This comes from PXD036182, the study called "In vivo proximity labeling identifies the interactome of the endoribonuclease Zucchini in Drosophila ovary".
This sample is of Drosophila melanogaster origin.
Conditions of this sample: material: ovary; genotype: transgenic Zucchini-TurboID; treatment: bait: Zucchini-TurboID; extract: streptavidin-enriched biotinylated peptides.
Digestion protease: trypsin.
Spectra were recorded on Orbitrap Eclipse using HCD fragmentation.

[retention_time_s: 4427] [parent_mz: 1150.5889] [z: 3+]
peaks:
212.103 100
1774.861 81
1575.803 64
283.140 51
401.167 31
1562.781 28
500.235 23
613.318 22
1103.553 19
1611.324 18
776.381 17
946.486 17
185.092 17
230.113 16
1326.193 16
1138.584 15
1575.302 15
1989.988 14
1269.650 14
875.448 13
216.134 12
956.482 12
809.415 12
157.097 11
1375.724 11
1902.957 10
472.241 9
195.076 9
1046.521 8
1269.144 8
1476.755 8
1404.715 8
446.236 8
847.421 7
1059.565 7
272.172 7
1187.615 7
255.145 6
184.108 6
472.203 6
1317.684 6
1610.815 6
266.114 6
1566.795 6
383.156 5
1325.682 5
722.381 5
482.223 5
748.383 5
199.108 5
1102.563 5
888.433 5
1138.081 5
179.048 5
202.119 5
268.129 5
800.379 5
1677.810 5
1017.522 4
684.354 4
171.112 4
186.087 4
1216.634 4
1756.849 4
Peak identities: 157.10 -> int SP-CO, 171.11 -> int VA, 185.09 -> int SP, 199.11 -> int PT, 202.12 -> a2, 212.10 -> b2-H2O, 216.13 -> int SK, 230.11 -> b2, 255.15 -> y2-NH3, 272.17 -> y2, 283.14 -> b3-H2O, 401.17 -> int PTSD, 446.24 -> y4, 500.24 -> int PTSDV, 613.32 -> int PTSDVL, 722.38 -> y6, 800.38 -> b8, 809.42 -> y7, 956.48 -> y8, 1102.56 -> y20²⁺, 1103.55 -> y9, 1138.08 -> y21²⁺, 1187.62 -> y22²⁺, 1216.63 -> y10, 1269.14 -> y23²⁺, 1269.65 -> y23²⁺ M+1, 1317.68 -> y11, 1325.68 -> y24²⁺, 1326.19 -> y24²⁺ M+1, 1404.72 -> y12, 1562.78 -> y14, 1566.80 -> y29-NH3²⁺, 1575.30 -> y29²⁺, 1610.82 -> y30²⁺, 1611.32 -> y30²⁺ M+1, 1677.81 -> y15, 1756.85 -> y16-H2O, 1774.86 -> y16, 1902.96 -> y17, 1989.99 -> y18
Match: [Carbamidomethyl]-ATAPTSDVLYVALTSKPDGTSTLFFSYLSSPR - 70% or none of these - 30%
Precursor neutral mass: 3448.745 Da